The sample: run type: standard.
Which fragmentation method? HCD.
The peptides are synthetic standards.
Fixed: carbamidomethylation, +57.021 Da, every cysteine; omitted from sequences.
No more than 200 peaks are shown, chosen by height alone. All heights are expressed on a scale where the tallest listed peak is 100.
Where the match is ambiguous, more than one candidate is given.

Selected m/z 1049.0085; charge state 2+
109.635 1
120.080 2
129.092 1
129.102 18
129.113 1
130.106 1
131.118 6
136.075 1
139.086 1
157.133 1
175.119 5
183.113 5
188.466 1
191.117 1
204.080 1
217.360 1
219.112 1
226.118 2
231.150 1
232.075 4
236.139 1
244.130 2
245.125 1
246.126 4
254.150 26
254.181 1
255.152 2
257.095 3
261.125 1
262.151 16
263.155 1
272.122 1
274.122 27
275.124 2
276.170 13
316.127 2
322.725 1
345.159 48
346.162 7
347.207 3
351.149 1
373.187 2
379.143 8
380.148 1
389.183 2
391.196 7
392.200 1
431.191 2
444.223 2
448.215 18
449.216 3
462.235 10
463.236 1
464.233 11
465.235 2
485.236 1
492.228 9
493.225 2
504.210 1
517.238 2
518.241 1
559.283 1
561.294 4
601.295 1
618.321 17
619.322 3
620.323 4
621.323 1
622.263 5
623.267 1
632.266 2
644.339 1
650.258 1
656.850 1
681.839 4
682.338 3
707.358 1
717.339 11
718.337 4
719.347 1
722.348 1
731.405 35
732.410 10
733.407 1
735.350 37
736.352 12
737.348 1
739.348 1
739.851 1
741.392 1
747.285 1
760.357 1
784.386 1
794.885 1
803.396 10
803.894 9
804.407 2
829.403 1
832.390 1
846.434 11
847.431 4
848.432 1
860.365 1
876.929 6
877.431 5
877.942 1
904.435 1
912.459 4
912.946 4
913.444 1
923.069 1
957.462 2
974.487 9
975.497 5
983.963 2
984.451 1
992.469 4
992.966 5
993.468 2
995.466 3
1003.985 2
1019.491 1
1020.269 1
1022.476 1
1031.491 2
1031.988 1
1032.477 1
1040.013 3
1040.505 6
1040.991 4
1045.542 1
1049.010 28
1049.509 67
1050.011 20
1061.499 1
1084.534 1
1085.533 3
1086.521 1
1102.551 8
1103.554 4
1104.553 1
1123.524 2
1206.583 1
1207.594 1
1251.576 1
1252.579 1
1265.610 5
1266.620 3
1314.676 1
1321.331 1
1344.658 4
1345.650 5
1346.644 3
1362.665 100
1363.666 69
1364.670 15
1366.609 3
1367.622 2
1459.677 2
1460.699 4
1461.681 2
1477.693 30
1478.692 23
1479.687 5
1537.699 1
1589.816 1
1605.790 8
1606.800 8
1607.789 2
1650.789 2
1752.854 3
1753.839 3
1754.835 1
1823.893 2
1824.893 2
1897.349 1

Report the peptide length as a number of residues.
The peptide has 18 residues.

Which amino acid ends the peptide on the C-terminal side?
R = arginine.

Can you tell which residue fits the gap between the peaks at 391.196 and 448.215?
A difference of 57.019 is observed; it matches glycine (G), residue mass 57.021.

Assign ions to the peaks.
Imm-F 120.080
Imm-R 129.113
Imm-Y 136.075
y1 175.119
AF-CO internal 191.117
CA-CO internal 204.080
AF internal 219.112
CA internal 232.075
KD internal 244.130
y2-NH3 245.125
a2 246.126
PY internal 261.125
y2 262.151
y2 M+1 263.155
b2 274.122
b2 M+1 275.124
FK internal 276.170
b3 345.159
b3 M+1 346.162
AFK internal 347.207
y3-H2O 373.187
CAF internal 379.143
CAF internal M+1 380.148
PYQ internal 389.183
y3 391.196
y3 M+1 392.200
y4-NH3 431.191
y4 448.215
y4 M+1 449.216
AFKD internal 462.235
AFKD internal M+1 463.236
a4 464.233
a4 M+1 465.235
QQDL internal 485.236
b4 492.228
DPYQ internal 504.210
PYQQ internal 517.238
PYQQ internal M+1 518.241
y5 561.294
y6-NH3 601.295
y6 618.321
y6 M+1 619.322
b5 620.323
b5 M+1 621.323
PYQQD internal 632.266
y12++ 681.839
y12++ M+1 682.338
a6 707.358
b6-H2O 717.339
b6-H2O M+1 718.337
y7 731.405
y7 M+1 732.410
b6 735.350
b6 M+1 736.352
b6 M+2 737.348
y13++ 739.348
y13++ M+1 739.851
y14-NH3++ 794.885
y14++ 803.396
y14++ M+1 803.894
y8-NH3 829.403
y8 846.434
y8 M+1 847.431
y8 M+2 848.432
y15++ 876.929
y15++ M+1 877.431
y9-NH3 957.462
y9 974.487
y9 M+1 975.497
y17++ 992.469
y17++ M+1 992.966
y17++ M+2 993.468
b8 995.466
parent++ 1049.010
parent++ M+1 1049.509
parent++ M+2 1050.011
y10-H2O 1084.534
y10 1102.551
y10 M+1 1103.554
y10 M+2 1104.553
b9 1123.524
b10 1251.576
b10 M+1 1252.579
y11 1265.610
y11 M+1 1266.620
y12-H2O 1344.658
y12-NH3 1345.650
y12-NH3 M+1 1346.644
y12 1362.665
y12 M+1 1363.666
y12 M+2 1364.670
b11 1366.609
b11 M+1 1367.622
y13-H2O 1459.677
b12-H2O 1461.681
y13 1477.693
y13 M+1 1478.692
y13 M+2 1479.687
y14 1605.790
y14 M+1 1606.800
y15 1752.854
y16 1823.893
y16 M+1 1824.893

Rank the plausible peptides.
{"LCAFKDPYQQDLGIGESR": 0.99}